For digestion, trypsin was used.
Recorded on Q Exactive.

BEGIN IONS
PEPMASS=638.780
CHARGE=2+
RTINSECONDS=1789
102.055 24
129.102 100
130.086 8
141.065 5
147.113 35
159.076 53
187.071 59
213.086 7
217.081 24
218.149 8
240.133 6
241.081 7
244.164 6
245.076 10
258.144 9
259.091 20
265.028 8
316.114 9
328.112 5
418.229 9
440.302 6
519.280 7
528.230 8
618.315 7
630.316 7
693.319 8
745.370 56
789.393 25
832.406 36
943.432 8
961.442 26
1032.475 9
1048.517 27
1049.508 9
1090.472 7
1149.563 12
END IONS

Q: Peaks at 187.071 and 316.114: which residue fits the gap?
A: The difference is 129.043, which corresponds to glutamate (E), residue mass 129.043.

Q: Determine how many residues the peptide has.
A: 12 amino acid residues.

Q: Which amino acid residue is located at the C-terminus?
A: Lysine (K)

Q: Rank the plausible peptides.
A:
1) DAEESPETAEAK [99%]

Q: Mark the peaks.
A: 102.055 -> immonium E, 129.102 -> y1-H2O+, 130.086 -> y1-NH3+, 147.113 -> y1+, 159.076 -> a2+, 187.071 -> b2+, 217.081 -> ES internal, 218.149 -> y2+, 241.081 -> EE-H2O internal, 259.091 -> EE internal, 316.114 -> b3+, 418.229 -> y4+, 519.280 -> y5+, 528.230 -> PETAE internal, 630.316 -> y6-H2O+, 745.370 -> y7+, 832.406 -> y8+, 943.432 -> y9-H2O+, 961.442 -> y9+, 1090.472 -> y10+